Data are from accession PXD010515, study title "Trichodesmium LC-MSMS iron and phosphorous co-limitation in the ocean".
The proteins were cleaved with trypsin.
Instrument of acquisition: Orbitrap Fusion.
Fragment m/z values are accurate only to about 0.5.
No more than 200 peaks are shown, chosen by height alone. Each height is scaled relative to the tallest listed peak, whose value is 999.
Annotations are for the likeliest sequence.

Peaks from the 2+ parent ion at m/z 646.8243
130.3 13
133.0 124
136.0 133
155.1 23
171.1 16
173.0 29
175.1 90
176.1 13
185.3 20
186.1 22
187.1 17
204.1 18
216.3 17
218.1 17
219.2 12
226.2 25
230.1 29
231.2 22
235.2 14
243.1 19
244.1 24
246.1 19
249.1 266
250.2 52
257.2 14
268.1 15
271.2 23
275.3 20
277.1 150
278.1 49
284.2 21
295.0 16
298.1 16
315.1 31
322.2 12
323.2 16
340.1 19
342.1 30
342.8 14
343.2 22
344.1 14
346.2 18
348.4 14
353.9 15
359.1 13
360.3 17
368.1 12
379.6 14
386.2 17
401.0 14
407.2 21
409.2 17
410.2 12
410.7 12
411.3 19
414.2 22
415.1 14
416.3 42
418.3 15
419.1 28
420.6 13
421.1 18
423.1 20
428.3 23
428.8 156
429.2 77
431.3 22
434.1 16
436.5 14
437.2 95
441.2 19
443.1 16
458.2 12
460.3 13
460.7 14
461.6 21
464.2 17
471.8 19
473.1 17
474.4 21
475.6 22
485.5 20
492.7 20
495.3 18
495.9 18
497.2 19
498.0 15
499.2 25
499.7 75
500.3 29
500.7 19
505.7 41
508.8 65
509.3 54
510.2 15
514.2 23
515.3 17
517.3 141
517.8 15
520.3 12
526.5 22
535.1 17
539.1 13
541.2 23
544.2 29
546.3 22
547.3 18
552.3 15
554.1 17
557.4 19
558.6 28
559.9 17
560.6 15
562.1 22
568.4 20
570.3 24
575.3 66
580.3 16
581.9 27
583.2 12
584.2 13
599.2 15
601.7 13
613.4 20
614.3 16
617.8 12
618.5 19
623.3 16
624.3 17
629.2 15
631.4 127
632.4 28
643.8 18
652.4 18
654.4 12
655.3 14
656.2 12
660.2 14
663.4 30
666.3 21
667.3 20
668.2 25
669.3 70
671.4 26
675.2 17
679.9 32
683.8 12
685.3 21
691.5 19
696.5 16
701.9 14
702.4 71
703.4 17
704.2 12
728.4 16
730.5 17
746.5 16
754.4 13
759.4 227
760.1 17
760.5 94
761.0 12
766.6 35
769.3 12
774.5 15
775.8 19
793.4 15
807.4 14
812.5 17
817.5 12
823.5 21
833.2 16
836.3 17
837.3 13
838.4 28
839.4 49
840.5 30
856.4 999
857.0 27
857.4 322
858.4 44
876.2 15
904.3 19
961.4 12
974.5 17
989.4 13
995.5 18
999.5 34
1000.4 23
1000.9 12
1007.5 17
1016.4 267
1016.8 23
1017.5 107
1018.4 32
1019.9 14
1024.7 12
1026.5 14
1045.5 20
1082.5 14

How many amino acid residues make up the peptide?
Number of residues: 12.

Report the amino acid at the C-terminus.
Arginine, written R.

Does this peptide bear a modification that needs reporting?
Yes. On the peptide: carbamidomethylation on C3.

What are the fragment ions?
y1 +R at 175.1, y4 +GAL at 416.3, y5 +T at 517.3, y6 +N at 631.4, y7 +A at 702.4, y8 +G at 759.4, y9 +P at 856.4, y9(2+) at 428.8, y10 +C[Carbamidomethyl] at 1016.4, b2 +YI at 277.1, b3 +C[Carbamidomethyl] at 437.2, y2-NH3 at 271.2, y6-H2O at 613.4, y7-NH3 at 685.3, y9-H2O at 838.4, y9-NH3 at 839.4, y10-NH3 at 999.5, b3-H2O at 419.1, a2 at 249.1, y6 13C at 632.4, y7 13C at 703.4, y9-NH3 13C at 840.5, y10-NH3 13C at 1000.4

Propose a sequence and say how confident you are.
- YIC[Carbamidomethyl]PGANTGALR, probability 99%

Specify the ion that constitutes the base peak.
That's y9 at m/z 856.4, in other words the last 9 residues (PGANTGALR), charge 1+.

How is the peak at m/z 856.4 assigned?
You are looking at y9 at m/z 856.4, which corresponds to the last 9 residues (PGANTGALR), charge 1+.